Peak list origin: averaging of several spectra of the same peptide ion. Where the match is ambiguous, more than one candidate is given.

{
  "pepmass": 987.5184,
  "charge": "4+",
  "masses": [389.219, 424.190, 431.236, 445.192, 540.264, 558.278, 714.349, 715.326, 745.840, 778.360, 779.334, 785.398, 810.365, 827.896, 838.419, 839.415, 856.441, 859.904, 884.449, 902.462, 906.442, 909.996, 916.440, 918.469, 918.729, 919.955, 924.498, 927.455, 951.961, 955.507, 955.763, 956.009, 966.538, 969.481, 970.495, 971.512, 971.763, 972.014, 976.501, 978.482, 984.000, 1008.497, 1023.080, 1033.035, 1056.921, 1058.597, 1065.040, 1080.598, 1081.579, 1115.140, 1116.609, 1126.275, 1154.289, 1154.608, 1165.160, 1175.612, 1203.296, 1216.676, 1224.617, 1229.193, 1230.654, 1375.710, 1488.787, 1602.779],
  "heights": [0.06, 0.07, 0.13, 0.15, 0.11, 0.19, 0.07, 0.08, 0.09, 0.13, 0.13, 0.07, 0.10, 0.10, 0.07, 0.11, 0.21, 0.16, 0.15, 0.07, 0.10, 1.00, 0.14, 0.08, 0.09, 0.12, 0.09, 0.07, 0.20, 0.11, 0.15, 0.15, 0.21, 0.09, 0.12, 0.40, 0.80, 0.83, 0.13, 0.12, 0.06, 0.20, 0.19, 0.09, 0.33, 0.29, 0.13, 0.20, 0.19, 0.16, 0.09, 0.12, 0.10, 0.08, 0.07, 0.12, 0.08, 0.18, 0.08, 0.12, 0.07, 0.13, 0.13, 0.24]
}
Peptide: YIM(ox)M(ox)HAPTERLDEVIALLPGAERPTILPLAGDQQR (prob. 0.90)
Formula: C173H284N48O53S2
Calculated mass: 3946.0445 Da
Organism: Escherichia coli
Order taken from the database: Y1-M3, P7-D12, P19-A21, E22-L27, P28-D32, Q33-R35
Peaks accounted for: b3 (424.190), y3 (431.236), b6-CH4SO (715.326), b12^2 (745.840), b21^3 (785.398), b13^2 (810.365), b14^2 (859.904), y8 (884.449), y17^2 (909.996), b15^2 (916.440), b16^2 (951.961), y18^2 (966.538), p-CH4SO^4 (971.512), p-CH4SO^4 M+1 (971.763), p-CH4SO^4 M+2 (972.014), b17^2 (1008.497), y19^2 (1023.080), y29^3 (1056.921), y20^2 (1058.597), b18^2 (1065.040), y30^3 (1080.598), y21^2 (1115.140), y31^3 (1126.275), y23^2 (1229.193)

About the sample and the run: Sample organism: Escherichia coli. MS/MS fragmentation: HCD.